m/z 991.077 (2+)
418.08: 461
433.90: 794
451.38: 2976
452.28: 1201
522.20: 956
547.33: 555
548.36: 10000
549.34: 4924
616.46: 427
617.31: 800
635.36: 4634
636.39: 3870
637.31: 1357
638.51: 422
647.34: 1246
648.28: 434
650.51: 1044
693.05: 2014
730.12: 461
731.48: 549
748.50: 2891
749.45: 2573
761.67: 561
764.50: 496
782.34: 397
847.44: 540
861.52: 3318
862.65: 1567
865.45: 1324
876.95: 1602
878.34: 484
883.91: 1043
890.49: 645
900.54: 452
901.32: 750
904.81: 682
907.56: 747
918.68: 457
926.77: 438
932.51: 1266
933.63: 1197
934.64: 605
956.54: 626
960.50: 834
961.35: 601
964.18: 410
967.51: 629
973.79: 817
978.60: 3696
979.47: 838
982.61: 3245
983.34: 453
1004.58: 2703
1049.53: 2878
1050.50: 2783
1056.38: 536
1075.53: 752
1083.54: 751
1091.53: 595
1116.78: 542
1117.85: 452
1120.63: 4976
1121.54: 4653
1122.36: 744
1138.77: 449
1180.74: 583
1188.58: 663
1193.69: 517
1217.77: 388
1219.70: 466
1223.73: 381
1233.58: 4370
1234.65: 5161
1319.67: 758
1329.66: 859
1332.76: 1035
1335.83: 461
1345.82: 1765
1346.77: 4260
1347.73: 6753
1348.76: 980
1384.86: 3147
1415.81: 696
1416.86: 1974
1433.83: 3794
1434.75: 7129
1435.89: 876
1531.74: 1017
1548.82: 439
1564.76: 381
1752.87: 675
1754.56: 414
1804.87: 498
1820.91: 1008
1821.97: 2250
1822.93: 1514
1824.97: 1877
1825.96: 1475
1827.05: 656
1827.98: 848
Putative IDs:
- [+304.2071]-ESDQTLAALLSPK[+304.2071] (prob. 99%)
Molecular formula: C75[13C]14H151N17[15N]4O28; Monoisotopic mass: 1980.1389 Da; Share of listed intensity explained: 40%; Backbone bonds with an ion: 10 of 12; From protein: Protein SON (SON, P18583); Position in protein: 1687-1699; Species: Homo sapiens; Neutral mass: 1980.139 Da
Peak identities: 451.38 [y1], 452.28 [y1 isotope], 548.36 [y2], 635.36 [y3], 748.50 [y4], 764.50 [b4], 847.44 [b5-H2O], 861.52 [y5], 862.65 [y5 isotope], 865.45 [b5], 932.51 [y6], 960.50 [b6-H2O], 961.35 [b6-H2O isotope], 978.60 [b6], 979.47 [b6 isotope], 1049.53 [b7], 1116.78 [y8], 1117.85 [y8 isotope], 1120.63 [b8], 1217.77 [y9], 1233.58 [b9], 1329.66 [b10-NH3], 1345.82 [y10], 1346.77 [b10], 1415.81 [b11-H2O], 1416.86 [b11-NH3], 1433.83 [b11]

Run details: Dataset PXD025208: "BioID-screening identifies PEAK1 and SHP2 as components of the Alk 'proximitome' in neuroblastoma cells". The sample was sourced from Homo sapiens. Conditions of this sample: strain: neuroblastoma cell line expressing inducible ALK-BirA*; material: cells; extract: streptavidin pull-down of biotinylated proteins. Protein cleavage by trypsin. Setup: Orbitrap Fusion Lumos, CID. Fragment masses are of low resolution, good to about 0.5 m/z.